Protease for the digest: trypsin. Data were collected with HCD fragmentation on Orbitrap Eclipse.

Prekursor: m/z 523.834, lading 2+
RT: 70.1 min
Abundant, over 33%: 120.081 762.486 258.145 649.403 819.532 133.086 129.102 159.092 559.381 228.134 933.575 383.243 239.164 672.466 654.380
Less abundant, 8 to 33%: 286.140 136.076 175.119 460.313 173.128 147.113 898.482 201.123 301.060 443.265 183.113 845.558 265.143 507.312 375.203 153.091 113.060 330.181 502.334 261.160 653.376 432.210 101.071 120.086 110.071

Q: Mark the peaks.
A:
m/z 147.113: y1 +K
m/z 460.313: y4 +SLL
m/z 559.381: y5 +V
m/z 672.466: y6 +L
m/z 819.532: y7 +F
m/z 933.575: y8 +N
m/z 228.134: b2 +IN
m/z 375.203: b3 +F
m/z 129.102: y1-H2O
m/z 120.081: imm F

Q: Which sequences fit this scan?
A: INFLVSLLK
Confidence: near certain

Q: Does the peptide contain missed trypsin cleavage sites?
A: Zero.

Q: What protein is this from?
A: Large ribosomal subunit protein uL1 (RpL10Ab, Q9VTP4), residues 187 to 195; it is shared, with other genes numbering 1.